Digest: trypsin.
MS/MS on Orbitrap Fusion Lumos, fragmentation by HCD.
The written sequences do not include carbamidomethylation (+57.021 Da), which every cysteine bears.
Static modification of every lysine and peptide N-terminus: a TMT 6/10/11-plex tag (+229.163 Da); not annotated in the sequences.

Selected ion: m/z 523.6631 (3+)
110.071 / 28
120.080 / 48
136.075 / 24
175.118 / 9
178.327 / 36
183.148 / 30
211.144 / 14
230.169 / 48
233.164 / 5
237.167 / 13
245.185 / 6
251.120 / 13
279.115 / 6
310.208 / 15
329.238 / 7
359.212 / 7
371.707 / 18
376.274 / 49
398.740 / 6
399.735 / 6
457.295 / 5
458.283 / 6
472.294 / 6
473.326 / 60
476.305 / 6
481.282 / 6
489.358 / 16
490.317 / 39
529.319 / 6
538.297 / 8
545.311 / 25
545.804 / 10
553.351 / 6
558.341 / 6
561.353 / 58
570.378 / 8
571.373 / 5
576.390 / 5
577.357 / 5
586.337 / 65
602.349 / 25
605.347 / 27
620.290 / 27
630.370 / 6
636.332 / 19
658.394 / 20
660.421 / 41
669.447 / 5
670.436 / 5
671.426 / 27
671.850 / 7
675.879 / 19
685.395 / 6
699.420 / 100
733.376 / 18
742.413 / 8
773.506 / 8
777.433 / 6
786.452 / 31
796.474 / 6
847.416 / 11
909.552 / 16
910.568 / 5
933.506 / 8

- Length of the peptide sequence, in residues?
  The peptide has 11 residues.

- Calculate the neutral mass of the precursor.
  1567.967 Da, which is the difference m/z − 1.00728 multiplied by 3.

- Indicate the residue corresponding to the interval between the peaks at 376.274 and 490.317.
  Taking the difference yields 114.043, in agreement with asparagine (N), residue mass 114.043.

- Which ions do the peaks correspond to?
  699.420 is b5; 586.337 is b4; 561.353 is y3; 376.274 is y1; 230.169 is intact tag; 660.421 is y4; 490.317 is y2; 671.426 is a5; 909.552 is b7; 773.506 is y5; 359.212 is b1; 796.474 is b6; 472.294 is b2; 529.319 is b3; 558.341 is a4

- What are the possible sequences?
  ELGGIPIVANK, 0.99

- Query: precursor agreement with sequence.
  That is an error of -1.8 ppm, since the calculated m/z is 523.6641.

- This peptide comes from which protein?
  Armadillo repeat-containing protein 10 (ARMC10, Q8N2F6), residues 136 to 146.

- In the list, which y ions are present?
  y1, y2, y3, y4 and y5.